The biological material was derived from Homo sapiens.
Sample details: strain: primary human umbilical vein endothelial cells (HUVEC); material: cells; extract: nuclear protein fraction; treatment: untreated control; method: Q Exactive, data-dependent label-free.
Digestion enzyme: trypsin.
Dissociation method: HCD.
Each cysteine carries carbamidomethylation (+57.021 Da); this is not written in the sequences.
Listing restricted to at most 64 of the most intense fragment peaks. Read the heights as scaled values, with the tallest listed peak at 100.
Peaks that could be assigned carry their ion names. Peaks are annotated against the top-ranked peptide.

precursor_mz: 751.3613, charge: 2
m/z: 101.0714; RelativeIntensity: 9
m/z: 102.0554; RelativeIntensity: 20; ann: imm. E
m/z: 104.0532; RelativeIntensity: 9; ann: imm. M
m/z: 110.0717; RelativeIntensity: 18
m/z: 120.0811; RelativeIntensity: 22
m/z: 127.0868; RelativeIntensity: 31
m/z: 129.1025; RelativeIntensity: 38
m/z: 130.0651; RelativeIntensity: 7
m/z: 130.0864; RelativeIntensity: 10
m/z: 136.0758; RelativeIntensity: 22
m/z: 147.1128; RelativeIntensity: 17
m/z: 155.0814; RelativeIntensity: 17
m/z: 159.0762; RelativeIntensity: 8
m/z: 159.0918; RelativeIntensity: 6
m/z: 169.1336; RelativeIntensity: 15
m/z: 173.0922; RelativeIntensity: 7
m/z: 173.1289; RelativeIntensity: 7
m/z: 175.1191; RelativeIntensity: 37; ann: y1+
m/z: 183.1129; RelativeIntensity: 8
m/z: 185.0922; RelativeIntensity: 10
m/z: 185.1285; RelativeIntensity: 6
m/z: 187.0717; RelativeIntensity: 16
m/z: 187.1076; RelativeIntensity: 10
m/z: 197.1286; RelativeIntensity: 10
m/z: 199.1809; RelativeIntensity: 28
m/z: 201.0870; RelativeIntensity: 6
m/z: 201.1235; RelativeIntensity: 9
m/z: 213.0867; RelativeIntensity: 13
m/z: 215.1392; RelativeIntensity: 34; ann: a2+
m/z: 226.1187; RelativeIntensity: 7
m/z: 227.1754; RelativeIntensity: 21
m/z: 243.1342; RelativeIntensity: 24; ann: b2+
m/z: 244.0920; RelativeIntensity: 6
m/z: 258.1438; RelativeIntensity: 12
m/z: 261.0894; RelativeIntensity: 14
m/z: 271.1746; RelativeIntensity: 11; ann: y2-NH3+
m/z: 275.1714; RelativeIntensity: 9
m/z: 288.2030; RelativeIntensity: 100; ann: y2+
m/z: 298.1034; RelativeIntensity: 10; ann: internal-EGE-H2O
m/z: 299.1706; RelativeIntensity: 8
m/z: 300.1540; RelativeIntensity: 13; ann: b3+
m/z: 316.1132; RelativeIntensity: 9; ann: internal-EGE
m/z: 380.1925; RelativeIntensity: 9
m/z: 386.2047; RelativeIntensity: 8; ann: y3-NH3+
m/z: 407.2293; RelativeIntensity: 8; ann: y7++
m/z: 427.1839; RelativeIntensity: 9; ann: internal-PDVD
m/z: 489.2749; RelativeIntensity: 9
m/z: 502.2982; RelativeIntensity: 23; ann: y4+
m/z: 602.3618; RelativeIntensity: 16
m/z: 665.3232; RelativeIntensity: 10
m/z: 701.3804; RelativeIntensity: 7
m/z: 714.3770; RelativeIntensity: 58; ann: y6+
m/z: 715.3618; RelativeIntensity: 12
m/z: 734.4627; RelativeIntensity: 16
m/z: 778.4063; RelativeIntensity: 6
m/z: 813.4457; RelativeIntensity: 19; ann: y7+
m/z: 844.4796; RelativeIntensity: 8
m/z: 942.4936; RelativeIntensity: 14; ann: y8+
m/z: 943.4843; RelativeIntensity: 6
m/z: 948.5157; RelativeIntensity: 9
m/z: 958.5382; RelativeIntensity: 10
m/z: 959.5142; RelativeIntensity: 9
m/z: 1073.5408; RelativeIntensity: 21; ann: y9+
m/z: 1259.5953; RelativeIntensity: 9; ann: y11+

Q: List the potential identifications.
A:
* IEGEMQ[+0.9840]VPDVDIR | confident

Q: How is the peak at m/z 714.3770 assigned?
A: The signal at m/z 714.3770 is annotated y6+: the last 6 residues (PDVDIR), charge 1+.